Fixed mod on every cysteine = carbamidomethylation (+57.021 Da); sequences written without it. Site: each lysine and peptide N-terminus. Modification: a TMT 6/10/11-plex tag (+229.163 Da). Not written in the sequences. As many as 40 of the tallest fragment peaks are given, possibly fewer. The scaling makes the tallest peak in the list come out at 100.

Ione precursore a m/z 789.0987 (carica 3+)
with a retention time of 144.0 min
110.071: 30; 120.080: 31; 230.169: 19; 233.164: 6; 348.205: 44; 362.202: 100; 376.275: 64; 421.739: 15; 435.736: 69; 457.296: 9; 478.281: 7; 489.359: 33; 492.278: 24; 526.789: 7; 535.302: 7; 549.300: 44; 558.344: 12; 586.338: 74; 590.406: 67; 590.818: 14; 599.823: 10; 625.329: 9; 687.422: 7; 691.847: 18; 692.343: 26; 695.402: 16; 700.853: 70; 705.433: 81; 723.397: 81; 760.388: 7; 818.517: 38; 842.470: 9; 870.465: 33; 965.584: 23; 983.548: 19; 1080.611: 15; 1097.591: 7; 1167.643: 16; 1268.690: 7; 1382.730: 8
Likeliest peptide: LNEHFLNTSDFLDTIK
Confidence: 99%
Mods: only the fixed ones
Mass error: +0.5 ppm
Intensity explained: 91%
Backbone bonds with an ion: 14 of 15
Species: Felis catus
Precursor neutral mass: 2364.274 Da
Annotated peaks: 110.071 (immonium H), 120.080 (immonium F), 230.169 (intact tag), 362.202 (b(4)^2), 376.275 (y(1)), 435.736 (b(5)^2), 457.296 (b(2)), 489.359 (y(2)), 492.278 (b(6)^2), 549.300 (b(7)^2), 558.344 (a(3)), 586.338 (b(3)), 590.406 (y(3)), 590.818 (b(8)-H2O^2), 599.823 (b(8)^2), 687.422 (y(4)-H2O), 691.847 (b(10)-H2O^2), 692.343 (b(10)-NH3^2), 695.402 (a(4)), 700.853 (b(10)^2), 705.433 (y(4)), 723.397 (b(4)), 818.517 (y(5)), 842.470 (a(5)), 870.465 (b(5)), 965.584 (y(6)), 983.548 (b(6)), 1080.611 (y(7)), 1097.591 (b(7)), 1167.643 (y(8)), 1268.690 (y(9)), 1382.730 (y(10))

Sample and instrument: The sample derives from Felis catus. Experimental condition: material: kidney cortex. The peptides come from proteins digested with trypsin. Note that the instrument was Orbitrap Fusion Lumos.